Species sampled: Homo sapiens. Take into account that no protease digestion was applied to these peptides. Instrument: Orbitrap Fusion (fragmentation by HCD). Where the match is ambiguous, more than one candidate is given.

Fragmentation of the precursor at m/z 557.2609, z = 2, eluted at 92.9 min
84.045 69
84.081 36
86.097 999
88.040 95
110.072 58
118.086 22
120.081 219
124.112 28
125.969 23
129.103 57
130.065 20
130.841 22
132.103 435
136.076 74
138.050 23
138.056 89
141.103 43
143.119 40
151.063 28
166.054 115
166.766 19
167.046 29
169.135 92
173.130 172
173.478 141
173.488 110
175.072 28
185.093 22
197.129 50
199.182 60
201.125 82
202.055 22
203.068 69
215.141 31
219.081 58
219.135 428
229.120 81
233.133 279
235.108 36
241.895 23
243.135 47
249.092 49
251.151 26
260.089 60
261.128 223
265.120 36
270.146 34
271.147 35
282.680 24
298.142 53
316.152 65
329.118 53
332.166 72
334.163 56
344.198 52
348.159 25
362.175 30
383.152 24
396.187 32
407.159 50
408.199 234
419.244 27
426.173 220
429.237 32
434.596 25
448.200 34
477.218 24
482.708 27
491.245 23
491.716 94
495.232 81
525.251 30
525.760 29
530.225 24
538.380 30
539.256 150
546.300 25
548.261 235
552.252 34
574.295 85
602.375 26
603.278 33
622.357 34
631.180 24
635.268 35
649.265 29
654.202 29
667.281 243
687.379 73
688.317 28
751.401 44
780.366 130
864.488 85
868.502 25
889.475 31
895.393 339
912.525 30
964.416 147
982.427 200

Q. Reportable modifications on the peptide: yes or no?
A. Yes, it has oxidation on M1.

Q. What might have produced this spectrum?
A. M(ox)LFSGDLDSL
Posterior probability: 99%

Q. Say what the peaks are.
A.
- 86.097: L/I immonium
- 88.040: D immonium
- 120.081: F immonium
- 132.103: y1+
- 175.072: DS-CO internal
- 197.129: b2-CH4SO+
- 201.125: y2-H2O+
- 203.068: DS internal
- 219.135: y2+
- 229.120: DL internal
- 233.133: a2+
- 235.108: FS internal
- 260.089: SGD internal
- 261.128: b2+
- 316.152: y3-H2O+
- 334.163: y3+
- 344.198: b3-CH4SO+
- 407.159: FSGD internal
- 408.199: b3+
- 429.237: y4-H2O+
- 477.218: b4-H2O+
- 495.232: b4+
- 548.261: precursor-H2O++
- 552.252: b5+
- 603.278: b6-CH4SO+
- 649.265: b6-H2O+
- 667.281: b6+
- 688.317: y7-H2O+
- 780.366: b7+
- 895.393: b8+
- 964.416: b9-H2O+
- 982.427: b9+

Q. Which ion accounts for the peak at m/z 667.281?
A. m/z 667.281 is labelled b6+, which refers to the first 6 residues (MLFSGD), charge 1+.